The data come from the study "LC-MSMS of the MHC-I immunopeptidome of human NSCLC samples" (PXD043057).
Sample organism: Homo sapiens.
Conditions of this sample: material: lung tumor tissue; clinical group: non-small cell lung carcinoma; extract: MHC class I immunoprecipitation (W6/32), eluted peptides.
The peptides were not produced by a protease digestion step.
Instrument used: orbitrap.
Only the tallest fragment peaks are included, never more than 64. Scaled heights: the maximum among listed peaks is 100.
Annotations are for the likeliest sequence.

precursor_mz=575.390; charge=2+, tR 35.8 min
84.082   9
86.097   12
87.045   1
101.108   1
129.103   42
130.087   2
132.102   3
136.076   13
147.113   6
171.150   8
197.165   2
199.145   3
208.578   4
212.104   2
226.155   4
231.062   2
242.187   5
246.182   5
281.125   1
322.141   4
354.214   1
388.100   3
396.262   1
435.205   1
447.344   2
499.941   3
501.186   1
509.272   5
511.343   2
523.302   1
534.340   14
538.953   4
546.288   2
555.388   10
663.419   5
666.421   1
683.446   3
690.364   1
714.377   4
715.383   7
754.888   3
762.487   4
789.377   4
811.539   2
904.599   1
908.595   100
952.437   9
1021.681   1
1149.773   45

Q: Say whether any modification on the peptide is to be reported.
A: None.

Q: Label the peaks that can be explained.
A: y1 +K (147.113) | y2 +V (246.182) | y5 +PVI (555.388) | y6 +Q (683.446) | y7 +K (811.539) | y8 +P (908.595) | y9 +L (1021.681) | y9^2+ (511.343) | b2 +KL (242.187) | b7^2+ (396.262) | b8 +I (904.599) | y1-H2O (129.103) | y1-NH3 (130.087) | y6-NH3 (666.421) | a1 (101.108) | p (1149.773) | PK internal (226.155) | PKQ internal (354.214) | PKQPVI internal (663.419) | imm. K-NH3 (84.082) | imm. L/I (86.097)

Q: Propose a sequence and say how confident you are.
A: KLPKQPVIVK
ID confidence: very high

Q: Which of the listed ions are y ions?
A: y1, y2, y5, y6, y7, y8 and y9.

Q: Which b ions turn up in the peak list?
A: b2, b7 and b8.